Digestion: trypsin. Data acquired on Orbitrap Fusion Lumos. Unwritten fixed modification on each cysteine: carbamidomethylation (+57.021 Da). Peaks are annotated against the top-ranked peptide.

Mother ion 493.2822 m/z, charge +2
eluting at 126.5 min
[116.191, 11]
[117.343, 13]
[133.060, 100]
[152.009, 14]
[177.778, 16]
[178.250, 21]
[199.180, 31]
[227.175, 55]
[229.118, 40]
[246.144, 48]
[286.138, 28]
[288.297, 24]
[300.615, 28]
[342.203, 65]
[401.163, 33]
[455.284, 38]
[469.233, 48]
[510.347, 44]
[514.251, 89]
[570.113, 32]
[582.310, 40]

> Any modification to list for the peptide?
None.

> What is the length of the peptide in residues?
The peptide has 9 residues.

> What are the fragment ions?
y(1)+ +N 133.060 | y(2)+ +L 246.144 | b(3)+ +GDL 286.138 | b(4)+ +D 401.163 | b(5)+ +L 514.251 | y(2)-NH3+ 229.118 | y(3)-NH3+ 342.203 | y(4)-NH3+ 455.284 | internal-LI-CO 199.180 | internal-LI 227.175

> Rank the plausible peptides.
GDLDLIILN
Confidence: very strong, 99%

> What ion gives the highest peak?
Ion y(1)+ is the peak at m/z 133.060: the last residue (N), charge 1+.